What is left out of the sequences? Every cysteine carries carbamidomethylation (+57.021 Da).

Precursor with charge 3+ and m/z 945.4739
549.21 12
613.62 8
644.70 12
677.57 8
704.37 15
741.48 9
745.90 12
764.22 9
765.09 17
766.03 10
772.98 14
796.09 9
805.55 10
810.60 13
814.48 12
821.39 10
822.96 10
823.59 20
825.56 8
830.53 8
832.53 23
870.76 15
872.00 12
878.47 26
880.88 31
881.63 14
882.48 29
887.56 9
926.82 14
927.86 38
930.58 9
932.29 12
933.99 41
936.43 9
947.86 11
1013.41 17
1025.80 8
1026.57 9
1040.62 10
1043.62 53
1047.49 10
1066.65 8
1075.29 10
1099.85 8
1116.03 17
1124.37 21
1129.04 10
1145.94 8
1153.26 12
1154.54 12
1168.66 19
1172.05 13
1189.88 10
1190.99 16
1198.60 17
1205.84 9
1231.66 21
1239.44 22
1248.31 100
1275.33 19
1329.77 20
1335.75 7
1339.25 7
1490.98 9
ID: TALSTLQQTFVVSDATQPHCPIVYAS 90%
Mods: only the fixed ones; Share of listed intensity explained: 29%; Cleavages seen: 9 of 25; Neutral mass: 2833.400 Da; Residues the ladder does not order: T1-L3, T5-V11, V12-T16, P18-H19, C20-I22, A25-S26
Fragment matches: 822.96 -> y15++; 832.53 -> b16++; 887.56 -> b17-H2O++; 1013.41 -> b19++; 1043.62 -> y9+; 1154.54 -> y10-NH3+; 1198.60 -> b22++; 1231.66 -> y22++; 1248.31 -> b23++; 1275.33 -> y23++; 1329.77 -> b24++

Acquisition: Organism of origin: Arabidopsis thaliana. Experimental condition: material: recombinant phototropin2 protein. The peptides come from proteins digested with trypsin. MS instrument: LTQ Orbitrap | fragmentation: CID. Fragments were measured at unit resolution, so match them within 0.5 m/z.